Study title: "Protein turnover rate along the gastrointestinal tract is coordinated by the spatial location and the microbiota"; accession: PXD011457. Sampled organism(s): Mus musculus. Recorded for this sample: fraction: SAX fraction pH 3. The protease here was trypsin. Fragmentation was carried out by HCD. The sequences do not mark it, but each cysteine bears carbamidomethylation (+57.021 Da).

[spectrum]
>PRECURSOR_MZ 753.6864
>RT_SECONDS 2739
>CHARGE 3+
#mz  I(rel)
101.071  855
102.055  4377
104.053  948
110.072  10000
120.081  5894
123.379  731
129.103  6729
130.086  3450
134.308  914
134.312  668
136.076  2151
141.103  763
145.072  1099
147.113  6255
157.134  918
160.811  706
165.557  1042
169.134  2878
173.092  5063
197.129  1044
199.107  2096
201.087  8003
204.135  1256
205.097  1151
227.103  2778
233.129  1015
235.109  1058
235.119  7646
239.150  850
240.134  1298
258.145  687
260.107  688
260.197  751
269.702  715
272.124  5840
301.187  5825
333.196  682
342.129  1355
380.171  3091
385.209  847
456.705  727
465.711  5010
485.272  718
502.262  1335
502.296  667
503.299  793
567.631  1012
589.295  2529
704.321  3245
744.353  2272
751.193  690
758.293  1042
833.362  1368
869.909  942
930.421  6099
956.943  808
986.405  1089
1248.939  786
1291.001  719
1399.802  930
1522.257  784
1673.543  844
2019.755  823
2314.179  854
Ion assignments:
147.11 → y1 +K
204.14 → y2 +G
301.19 → y3 +P
502.26 → y6 +GGS
589.30 → y7 +S
704.32 → y8 +D
833.36 → y9 +E
930.42 → y10 +P
465.71 → y10++
201.09 → b2 +AE
272.12 → b3 +A
385.21 → b4 +L
129.10 → y1-H2O
130.09 → y1-NH3
456.71 → y10-H2O++
173.09 → a2
199.11 → int(EP-CO)
227.10 → int(EP)
260.11 → int(MQ)
342.13 → int(PED)
485.27 → int(QKLD)
101.07 → immonium Q
102.06 → immonium E
104.05 → immonium M
Rank 1: AEALMQKLDEAEPEDSGGSPGK (0.99)
Modifications: none; Chemical formula: C93H151N25O38S; Mass error: +0.1 ppm; Matched intensity: 55%; Cleavages seen: 11 of 21